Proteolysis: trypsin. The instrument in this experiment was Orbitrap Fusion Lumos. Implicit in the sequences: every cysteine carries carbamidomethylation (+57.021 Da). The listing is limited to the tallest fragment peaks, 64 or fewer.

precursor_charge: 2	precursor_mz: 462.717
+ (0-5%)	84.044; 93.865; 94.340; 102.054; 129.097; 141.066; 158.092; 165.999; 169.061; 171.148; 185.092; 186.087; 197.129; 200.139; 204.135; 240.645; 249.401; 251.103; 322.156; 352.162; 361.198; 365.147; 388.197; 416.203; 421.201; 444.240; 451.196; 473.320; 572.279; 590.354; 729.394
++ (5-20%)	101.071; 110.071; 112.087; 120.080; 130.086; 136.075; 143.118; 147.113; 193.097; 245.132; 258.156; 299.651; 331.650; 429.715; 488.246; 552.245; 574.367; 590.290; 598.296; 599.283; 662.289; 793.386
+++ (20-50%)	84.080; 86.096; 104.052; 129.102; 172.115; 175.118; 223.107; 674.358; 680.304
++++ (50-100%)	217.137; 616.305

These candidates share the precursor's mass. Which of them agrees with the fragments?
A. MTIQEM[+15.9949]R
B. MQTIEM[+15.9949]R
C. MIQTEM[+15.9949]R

Result: C, MIQTEM[+15.9949]R.

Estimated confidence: confident, 99%
Assignments:
* 217.137 = a2
* 616.305 = y5-64
* 680.304 = y5
* 104.052 = imm. M
* 175.118 = y1
* 86.096 = imm. L/I
* 488.246 = y4-64
* 552.245 = y4
* 101.071 = imm. Q
* 258.156 = y2-64
* 331.650 = y5-18(2+)
* 245.132 = b2
* 112.087 = imm. R-17
* 793.386 = y6
* 662.289 = y5-18
* 84.044 = imm. E-18
* 451.196 = y3
* 158.092 = y1-17
* 322.156 = y2
* 102.054 = imm. E